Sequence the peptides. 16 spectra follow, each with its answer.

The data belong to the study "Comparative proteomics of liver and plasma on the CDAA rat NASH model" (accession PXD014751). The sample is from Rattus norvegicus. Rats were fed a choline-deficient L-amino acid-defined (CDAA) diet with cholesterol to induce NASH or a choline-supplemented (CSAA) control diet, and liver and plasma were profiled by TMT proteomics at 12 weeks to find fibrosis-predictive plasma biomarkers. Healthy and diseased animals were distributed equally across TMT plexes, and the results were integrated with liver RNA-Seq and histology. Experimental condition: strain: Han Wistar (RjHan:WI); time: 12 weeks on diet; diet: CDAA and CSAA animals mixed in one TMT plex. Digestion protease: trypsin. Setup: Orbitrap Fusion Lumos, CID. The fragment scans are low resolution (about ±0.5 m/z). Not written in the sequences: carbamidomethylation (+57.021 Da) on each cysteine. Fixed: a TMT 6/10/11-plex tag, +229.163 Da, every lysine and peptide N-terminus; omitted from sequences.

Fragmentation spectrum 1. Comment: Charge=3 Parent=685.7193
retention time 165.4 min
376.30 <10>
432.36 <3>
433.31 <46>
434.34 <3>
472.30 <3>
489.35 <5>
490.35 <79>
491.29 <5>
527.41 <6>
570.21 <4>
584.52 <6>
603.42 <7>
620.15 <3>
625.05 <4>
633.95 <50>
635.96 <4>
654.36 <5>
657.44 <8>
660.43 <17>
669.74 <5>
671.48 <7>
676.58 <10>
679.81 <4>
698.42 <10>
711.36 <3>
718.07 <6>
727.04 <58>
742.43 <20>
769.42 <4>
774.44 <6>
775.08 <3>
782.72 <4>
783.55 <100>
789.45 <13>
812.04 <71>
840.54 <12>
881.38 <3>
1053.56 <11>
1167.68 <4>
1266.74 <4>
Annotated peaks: 376.30 (y1 +K), 433.31 (y2 +G), 490.35 (y3 +G), 603.42 (y4 +L), 660.43 (y5 +G), 789.45 (y6 +E), 657.44 (y11^2), 671.48 (b4), 742.43 (b5 +A), 1053.56 (b8 +PDV), 527.41 (b8^2), 1167.68 (b9 +N), 584.52 (b9^2), 1266.74 (b10 +V), 633.95 (b10^2), 698.42 (b11^2 +E), 727.04 (b12^2 +G), 783.55 (b13^2 +L), 812.04 (b14^2 +G), 840.54 (b15^2 +G), 472.30 (y3-H2O), 654.36 (b4-NH3), 625.05 (b10-H2O^2), 718.07 (b12-H2O^2), 774.44 (b13-H2O^2), 679.81 (precursor-H2O^3), 434.34 (y2 isotope), 491.29 (y3 isotope)
Sequences that fit: {"VNVEAPDVNVEGLGGK": "99%"}
Theoretical neutral mass: 2054.1414 Da
Precursor error: -2.6 ppm
Order not shown by the fragments: V1-E4, P6-V8

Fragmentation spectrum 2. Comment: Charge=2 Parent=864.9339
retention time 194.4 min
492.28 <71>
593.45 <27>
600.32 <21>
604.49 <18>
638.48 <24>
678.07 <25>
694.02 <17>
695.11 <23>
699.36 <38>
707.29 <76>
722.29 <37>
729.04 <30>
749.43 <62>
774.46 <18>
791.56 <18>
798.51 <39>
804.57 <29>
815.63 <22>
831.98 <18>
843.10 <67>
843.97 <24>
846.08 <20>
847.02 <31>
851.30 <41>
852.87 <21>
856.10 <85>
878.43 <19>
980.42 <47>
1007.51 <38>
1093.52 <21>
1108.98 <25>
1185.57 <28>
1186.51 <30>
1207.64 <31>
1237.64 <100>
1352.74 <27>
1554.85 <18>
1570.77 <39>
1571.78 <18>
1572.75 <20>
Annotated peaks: 749.43 (y6), 878.43 (y7 +E), 1007.51 (y8 +E), 1237.64 (y10 +TE), 1352.74 (y11 +D), 492.28 (b2 +FD), 593.45 (b3 +T), 722.29 (b4 +E), 851.30 (b5 +E), 980.42 (b6 +E), 1093.52 (b7 +L), 1207.64 (b8 +N), 1554.85 (b11 +FLS), 856.10 (precursor-H2O^2)
Sequences that fit: {"FDTEEELNFLSR": "99%"}
Theoretical neutral mass: 1727.8569 Da
Precursor error: -2.1 ppm
Order not shown by the fragments: F9-S11

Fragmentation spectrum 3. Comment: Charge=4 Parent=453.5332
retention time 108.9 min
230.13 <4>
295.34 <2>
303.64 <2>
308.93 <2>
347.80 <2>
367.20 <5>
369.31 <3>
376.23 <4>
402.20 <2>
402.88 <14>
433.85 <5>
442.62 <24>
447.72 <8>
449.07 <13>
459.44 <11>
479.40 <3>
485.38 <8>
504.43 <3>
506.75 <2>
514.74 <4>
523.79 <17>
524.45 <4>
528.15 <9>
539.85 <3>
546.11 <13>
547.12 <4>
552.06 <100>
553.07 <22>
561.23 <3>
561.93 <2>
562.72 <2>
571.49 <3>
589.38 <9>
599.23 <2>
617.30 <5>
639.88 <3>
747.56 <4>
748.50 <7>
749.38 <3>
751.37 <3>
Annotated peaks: 376.23 (y1 +K), 402.88 (y3^2 +AK), 459.44 (y4^2 +L), 523.79 (y5^2 +E), 589.38 (y6^2 +M), 639.88 (y7^2 +T), 447.72 (b5^2), 504.43 (b6^2 +L), 539.85 (b7^2 +A), 449.07 (precursor-H2O^4)
Sequences that fit: {"RFTMELAKK": "99%"}
Theoretical neutral mass: 1810.1107 Da
Precursor error: -3.9 ppm
Order not shown by the fragments: R1-F2

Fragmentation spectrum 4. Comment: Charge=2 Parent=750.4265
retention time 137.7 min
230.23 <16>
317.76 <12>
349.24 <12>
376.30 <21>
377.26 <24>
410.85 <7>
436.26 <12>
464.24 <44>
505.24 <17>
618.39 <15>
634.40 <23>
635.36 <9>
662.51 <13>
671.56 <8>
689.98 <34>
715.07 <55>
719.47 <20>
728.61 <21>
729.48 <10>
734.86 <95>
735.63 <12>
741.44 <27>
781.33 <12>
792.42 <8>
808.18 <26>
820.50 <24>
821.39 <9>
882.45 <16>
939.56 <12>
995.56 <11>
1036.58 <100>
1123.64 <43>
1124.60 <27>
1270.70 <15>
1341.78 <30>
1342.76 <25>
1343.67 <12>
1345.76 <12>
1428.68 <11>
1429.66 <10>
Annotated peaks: 376.30 (y1 +K), 505.24 (y2 +E), 719.47 (y4 +TI), 939.56 (y6 +GY), 1036.58 (y7 +P), 1123.64 (y8 +S), 377.26 (b1 +F), 464.24 (b2 +S), 781.33 (b5 +PGY), 995.56 (b7 +TI), 1124.60 (b8 +E), 349.24 (a1), 436.26 (a2), 618.39 (y3 or b4), 882.45 (b6 or y5), 741.44 (precursor-H2O^2)
Sequences that fit: {"FSPGYTIEK": "99%"}
Theoretical neutral mass: 1498.8437 Da
Precursor error: -3.5 ppm
Order not shown by the fragments: G4-Y5, T6-I7

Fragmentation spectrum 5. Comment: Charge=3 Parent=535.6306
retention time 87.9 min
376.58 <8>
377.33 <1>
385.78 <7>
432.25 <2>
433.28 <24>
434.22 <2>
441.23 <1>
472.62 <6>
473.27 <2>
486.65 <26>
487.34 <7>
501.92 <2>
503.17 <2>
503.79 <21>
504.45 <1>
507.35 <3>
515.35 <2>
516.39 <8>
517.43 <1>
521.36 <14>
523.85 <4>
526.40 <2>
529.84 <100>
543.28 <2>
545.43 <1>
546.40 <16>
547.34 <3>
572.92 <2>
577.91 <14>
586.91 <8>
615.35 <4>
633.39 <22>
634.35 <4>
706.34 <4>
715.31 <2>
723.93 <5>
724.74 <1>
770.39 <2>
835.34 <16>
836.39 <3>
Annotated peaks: 433.28 (y2 +GK), 546.40 (y3 +L), 633.39 (y4 +S), 385.78 (y5^2 +H), 706.34 (b4), 835.34 (b5 +E), 486.65 (b6^2 +H), 586.91 (b8^2 +SL), 521.36 (b7-H2O^2), 577.91 (b8-H2O^2), 515.35 (a3), 529.84 (precursor-H2O^3), 434.22 (y2 isotope), 547.34 (y3 isotope), 634.35 (y4 isotope), 836.39 (b5 isotope)
Sequences that fit: {"NQAYEHSLGK": "99%"}
Theoretical neutral mass: 1603.8724 Da
Precursor error: -1.5 ppm
Order not shown by the fragments: N1-Y4, G9-K10

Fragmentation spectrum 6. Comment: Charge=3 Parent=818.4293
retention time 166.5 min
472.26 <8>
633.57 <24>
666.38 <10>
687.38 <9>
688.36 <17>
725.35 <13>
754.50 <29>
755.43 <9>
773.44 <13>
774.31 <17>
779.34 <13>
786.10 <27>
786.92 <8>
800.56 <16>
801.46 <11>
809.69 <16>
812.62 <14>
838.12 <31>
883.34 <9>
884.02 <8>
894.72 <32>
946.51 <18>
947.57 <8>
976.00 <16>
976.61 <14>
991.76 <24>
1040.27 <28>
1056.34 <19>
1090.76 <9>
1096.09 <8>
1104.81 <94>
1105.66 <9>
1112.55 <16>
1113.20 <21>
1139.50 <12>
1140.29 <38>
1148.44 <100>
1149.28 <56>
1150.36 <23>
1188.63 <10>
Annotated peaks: 666.38 (y5), 779.34 (y6 +L), 633.57 (y8^2 +KE), 754.50 (y10^2 +LE), 883.34 (y12^2 +EE), 991.76 (y14^2 +SE), 1056.34 (y15^2 +E), 472.26 (b2 +LE), 688.36 (b4 +SE), 946.51 (b6 +EE), 1188.63 (b8 +LE), 773.44 (b9^2 +K), 838.12 (b10^2 +E), 894.72 (b11^2 +L), 976.00 (b12^2 +Y), 1040.27 (b13^2 +Q), 1104.81 (b14^2 +E), 1140.29 (b15^2 +A), 812.62 (precursor-H2O^3), 947.57 (b6 isotope)
Sequences that fit: {"LESEEELEKELYQEAR": "99%"}
Theoretical neutral mass: 2452.2739 Da
Precursor error: -3.2 ppm
Order not shown by the fragments: S3-E4, L7-E8

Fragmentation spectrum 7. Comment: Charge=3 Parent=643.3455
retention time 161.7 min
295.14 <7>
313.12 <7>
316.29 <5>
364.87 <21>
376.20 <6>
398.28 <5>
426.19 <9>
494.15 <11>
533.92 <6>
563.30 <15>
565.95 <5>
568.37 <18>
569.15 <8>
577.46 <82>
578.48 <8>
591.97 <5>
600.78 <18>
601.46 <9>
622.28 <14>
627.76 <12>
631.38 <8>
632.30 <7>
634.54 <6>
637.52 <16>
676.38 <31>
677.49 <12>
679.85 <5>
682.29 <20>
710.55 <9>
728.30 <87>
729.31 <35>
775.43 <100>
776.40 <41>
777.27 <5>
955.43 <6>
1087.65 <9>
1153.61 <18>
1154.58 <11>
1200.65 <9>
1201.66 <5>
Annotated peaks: 494.15 (y4), 631.38 (y5 +H), 316.29 (y5^2), 728.30 (y6 +P), 364.87 (y6^2), 955.43 (y8 +NI), 1153.61 (y10 +PT), 577.46 (y10^2), 563.30 (b3 +FAD), 676.38 (b4 +I), 775.43 (b5 +V), 1087.65 (b8 +PTN), 1200.65 (b9 +I), 600.78 (b9^2), 568.37 (y10-H2O^2), 591.97 (b9-H2O^2), 637.52 (precursor-H2O^3), 677.49 (b4 isotope), 729.31 (y6 isotope), 1154.58 (y10 isotope), 1201.66 (b9 isotope)
Sequences that fit: {"FADIVPTNIPHMTSR": "99%"}
Theoretical neutral mass: 1927.0189 Da
Precursor error: -2.2 ppm
Order not shown by the fragments: F1-D3, P6-T7, M12-R15

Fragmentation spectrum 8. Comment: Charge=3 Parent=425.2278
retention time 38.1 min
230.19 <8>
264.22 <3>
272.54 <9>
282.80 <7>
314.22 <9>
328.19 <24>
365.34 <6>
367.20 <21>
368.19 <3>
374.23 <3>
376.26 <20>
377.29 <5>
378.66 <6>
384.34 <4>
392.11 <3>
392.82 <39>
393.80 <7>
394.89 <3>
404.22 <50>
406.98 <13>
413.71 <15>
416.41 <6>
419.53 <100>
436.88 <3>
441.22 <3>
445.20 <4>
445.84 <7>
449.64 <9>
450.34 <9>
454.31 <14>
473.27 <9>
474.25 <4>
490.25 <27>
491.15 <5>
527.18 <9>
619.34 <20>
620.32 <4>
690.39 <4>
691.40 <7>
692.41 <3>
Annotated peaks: 376.26 (y1 +K), 490.25 (y3 +GG), 619.34 (y4 +E), 374.23 (y5^2 +Q), 454.31 (y6^2 +C), 367.20 (b1 +H), 527.18 (b2 +C), 328.19 (b3^2 +Q), 392.82 (b4^2 +E), 449.64 (b6^2 +GG), 473.27 (y3-NH3), 419.53 (precursor-H2O^3), 368.19 (b1 isotope), 377.29 (y1 isotope), 491.15 (y3 isotope), 620.32 (y4 isotope)
Sequences that fit: {"HCQEGGK": "98%"}
Theoretical neutral mass: 1272.6651 Da
Precursor error: -2.7 ppm
Order not shown by the fragments: none

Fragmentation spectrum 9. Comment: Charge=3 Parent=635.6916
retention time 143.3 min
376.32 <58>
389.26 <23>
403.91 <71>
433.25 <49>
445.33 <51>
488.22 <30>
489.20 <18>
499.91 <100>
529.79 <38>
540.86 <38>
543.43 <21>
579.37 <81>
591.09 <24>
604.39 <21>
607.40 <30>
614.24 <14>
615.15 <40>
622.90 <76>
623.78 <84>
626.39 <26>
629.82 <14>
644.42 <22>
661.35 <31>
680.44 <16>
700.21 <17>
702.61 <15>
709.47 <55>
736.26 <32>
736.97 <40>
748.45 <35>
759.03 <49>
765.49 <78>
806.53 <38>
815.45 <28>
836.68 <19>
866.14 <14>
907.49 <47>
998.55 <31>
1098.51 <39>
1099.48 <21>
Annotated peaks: 376.32 (y1 +K), 604.39 (y3 +DI), 661.35 (y4 +G), 748.45 (y5 +S), 702.61 (b5), 529.79 (b9^2), 579.37 (b10^2 +V), 622.90 (b11^2 +S), 765.49 (b14^2 +GDI), 644.42 (y4-NH3), 433.25 (a3), 629.82 (precursor-H2O^3)
Sequences that fit: {"GSSLQGDLAVSGDIK": "99%"}
Theoretical neutral mass: 1904.0621 Da
Precursor error: -4.8 ppm
Order not shown by the fragments: G1-Q5, G6-A9, D13-I14

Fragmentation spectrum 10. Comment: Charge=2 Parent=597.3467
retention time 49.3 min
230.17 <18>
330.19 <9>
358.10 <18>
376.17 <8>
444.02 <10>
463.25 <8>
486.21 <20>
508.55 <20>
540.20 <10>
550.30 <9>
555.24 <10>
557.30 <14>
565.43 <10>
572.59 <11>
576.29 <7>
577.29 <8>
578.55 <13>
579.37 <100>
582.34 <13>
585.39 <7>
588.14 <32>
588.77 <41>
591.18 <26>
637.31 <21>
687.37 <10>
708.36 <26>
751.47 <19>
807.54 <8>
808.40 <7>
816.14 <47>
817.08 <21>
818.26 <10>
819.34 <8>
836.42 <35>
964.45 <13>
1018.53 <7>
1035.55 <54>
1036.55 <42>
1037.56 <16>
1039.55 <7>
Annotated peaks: 376.17 (y1 +K), 463.25 (y2 +S), 550.30 (y3 +S), 637.31 (y4 +S), 708.36 (y5 +A), 836.42 (y6 +Q), 358.10 (b1 +Q), 486.21 (b2 +Q), 557.30 (b3 +A), 540.20 (b3-NH3), 330.19 (a1), 588.77 (precursor-H2O^2)
Sequences that fit: {"QQASSSK": "99%"}
Theoretical neutral mass: 1192.6817 Da
Precursor error: -2.4 ppm
Order not shown by the fragments: none

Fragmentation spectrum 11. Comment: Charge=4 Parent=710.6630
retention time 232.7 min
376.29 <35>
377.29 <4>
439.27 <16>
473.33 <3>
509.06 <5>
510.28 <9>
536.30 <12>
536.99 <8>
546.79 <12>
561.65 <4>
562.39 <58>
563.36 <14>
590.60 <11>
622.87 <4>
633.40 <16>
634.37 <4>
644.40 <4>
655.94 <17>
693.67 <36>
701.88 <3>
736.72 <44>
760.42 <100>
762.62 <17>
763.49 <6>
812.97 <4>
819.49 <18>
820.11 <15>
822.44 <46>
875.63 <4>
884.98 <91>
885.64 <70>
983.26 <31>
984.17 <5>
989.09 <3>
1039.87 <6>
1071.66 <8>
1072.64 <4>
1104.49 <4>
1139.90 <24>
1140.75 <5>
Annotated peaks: 376.29 (y1 +K), 562.39 (y2 +W), 633.40 (y3 +A), 875.63 (y5 +LE), 1071.66 (y7 +PV), 536.30 (y7^2), 819.49 (b12^2), 884.98 (b13^2 +M), 983.26 (b15^2 +PV), 1039.87 (b16^2 +L), 1139.90 (b18^2 +EA), 762.62 (y4 or b11^2), 377.29 (y1 isotope), 563.36 (y2 isotope), 634.37 (y3 isotope), 1072.64 (y7 isotope)
Sequences that fit: {"AKPALDDLGQGLMPVLEAWK": "90%"}
Theoretical neutral mass: 2838.6286 Da
Precursor error: -2.0 ppm
Order not shown by the fragments: A1-L12, P14-V15

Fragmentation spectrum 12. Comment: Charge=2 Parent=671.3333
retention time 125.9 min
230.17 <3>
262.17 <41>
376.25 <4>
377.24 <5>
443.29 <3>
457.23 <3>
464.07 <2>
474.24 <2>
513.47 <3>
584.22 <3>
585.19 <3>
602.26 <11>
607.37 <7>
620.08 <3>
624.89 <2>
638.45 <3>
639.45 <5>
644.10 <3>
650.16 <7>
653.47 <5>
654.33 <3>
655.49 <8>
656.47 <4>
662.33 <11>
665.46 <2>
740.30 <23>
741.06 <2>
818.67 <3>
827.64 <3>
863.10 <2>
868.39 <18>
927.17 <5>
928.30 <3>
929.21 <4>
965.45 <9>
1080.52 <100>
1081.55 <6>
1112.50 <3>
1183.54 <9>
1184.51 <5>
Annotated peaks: 262.17 (y2 +SR), 474.24 (y4 +PD), 602.26 (y5 +Q), 740.30 (b4), 868.39 (b5 +Q), 1080.52 (b7 +PD), 457.23 (y4-NH3), 584.22 (y5-H2O), 585.19 (y5-NH3), 965.45 (y8 or b6), 662.33 (precursor-H2O^2), 1081.55 (b7 isotope)
Sequences that fit: {"FSFEQPDSR": "99%"}
Theoretical neutral mass: 1340.6564 Da
Precursor error: -3.2 ppm
Order not shown by the fragments: F1-E4, P6-D7, S8-R9

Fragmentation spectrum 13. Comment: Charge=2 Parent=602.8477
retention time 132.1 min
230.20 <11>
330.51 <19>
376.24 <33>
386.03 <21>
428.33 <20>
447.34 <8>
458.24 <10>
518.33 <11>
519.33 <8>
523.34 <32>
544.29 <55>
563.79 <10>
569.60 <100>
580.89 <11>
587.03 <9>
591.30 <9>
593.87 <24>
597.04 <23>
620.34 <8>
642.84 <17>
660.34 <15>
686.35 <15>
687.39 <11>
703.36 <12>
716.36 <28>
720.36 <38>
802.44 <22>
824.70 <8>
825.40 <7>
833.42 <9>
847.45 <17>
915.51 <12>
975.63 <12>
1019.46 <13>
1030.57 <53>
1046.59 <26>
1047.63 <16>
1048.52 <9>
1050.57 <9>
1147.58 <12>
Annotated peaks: 716.36 (y6), 847.45 (y7 +M), 703.36 (b4), 802.44 (b5 +V), 915.51 (b6 +L), 1030.57 (b7 +D), 686.35 (b4-NH3), 593.87 (precursor-H2O^2)
Sequences that fit: {"QMTLVLDR": "99%"}
Theoretical neutral mass: 1203.6848 Da
Precursor error: -3.3 ppm
Order not shown by the fragments: T3-L4

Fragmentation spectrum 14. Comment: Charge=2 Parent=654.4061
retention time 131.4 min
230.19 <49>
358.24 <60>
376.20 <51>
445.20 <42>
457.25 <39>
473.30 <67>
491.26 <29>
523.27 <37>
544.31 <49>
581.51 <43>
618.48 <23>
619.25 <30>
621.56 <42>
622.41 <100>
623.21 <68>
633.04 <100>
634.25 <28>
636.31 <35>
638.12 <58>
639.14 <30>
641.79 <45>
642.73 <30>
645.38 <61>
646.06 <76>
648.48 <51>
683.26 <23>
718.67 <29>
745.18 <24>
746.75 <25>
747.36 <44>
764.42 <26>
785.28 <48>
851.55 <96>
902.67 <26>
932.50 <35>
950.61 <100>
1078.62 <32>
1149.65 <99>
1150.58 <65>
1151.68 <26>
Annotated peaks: 376.20 (y1 +K), 523.27 (y2 +F), 764.42 (y4 +IQ), 851.55 (y5 +S), 950.61 (y6 +V), 358.24 (b1 +Q), 457.25 (b2 +V), 544.31 (b3 +S), 932.50 (b6 +IQF), 645.38 (precursor-H2O^2)
Sequences that fit: {"QVSIQFK": "95%"}
Theoretical neutral mass: 1306.8015 Da
Precursor error: -2.9 ppm
Order not shown by the fragments: I4-Q5

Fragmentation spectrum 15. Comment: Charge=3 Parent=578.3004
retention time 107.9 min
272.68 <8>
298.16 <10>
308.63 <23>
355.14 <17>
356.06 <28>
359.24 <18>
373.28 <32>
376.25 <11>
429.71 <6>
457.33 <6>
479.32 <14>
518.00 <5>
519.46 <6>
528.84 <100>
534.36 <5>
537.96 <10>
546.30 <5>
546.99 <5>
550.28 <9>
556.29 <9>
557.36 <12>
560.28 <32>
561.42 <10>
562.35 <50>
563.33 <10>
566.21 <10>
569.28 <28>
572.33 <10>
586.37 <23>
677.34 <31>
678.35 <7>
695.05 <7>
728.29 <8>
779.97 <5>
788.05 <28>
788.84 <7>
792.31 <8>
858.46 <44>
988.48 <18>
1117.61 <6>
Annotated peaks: 376.25 (y1 +K), 562.35 (y2 +W), 677.34 (y3 +D), 792.31 (y4 +D), 988.48 (y6 +PV), 1117.61 (y7 +E), 695.05 (y9^2 +RD), 308.63 (b3^2 +DRD), 373.28 (b4^2 +E), 528.84 (b7^2 +PVD), 586.37 (b8^2 +D), 359.24 (y1-NH3), 550.28 (y7-H2O^2), 728.29 (b4-NH3), 572.33 (precursor-H2O^3), 563.33 (y2 isotope), 678.35 (y3 isotope)
Sequences that fit: {"DRDEPVDDWK": "99%"}
Theoretical neutral mass: 1731.8834 Da
Precursor error: -2.3 ppm
Order not shown by the fragments: R2-D3, P5-V6

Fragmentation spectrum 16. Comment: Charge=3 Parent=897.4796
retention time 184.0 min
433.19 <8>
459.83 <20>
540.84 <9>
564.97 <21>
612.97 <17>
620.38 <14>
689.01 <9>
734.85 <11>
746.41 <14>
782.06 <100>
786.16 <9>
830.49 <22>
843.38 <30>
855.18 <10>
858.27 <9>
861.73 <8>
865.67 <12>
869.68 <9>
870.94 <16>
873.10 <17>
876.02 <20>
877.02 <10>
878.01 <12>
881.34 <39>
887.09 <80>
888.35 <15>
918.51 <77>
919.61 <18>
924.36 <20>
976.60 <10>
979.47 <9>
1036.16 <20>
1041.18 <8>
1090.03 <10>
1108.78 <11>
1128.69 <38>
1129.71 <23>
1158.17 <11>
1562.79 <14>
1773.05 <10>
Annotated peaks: 620.38 (y3 +PFK), 918.51 (y6 +PNS), 459.83 (y6^2), 1128.69 (y8 +PI), 564.97 (y8^2), 689.01 (b10^2), 746.41 (b11^2 +D), 1562.79 (b12 +A), 782.06 (b12^2), 830.49 (b13^2 +P), 1773.05 (b14 +I), 887.09 (b14^2), 1036.16 (b17^2 +PNS), 1158.17 (b19^2 +PF), 979.47 (b7-H2O), 878.01 (b14-H2O^2), 919.61 (y6 isotope), 1129.71 (y8 isotope)
Sequences that fit: {"GFHVVEVTYDDAPIPNSPFK": "90%"}
Theoretical neutral mass: 2689.4157 Da
Precursor error: +0.5 ppm
Order not shown by the fragments: G1-D10, P15-S17, P18-F19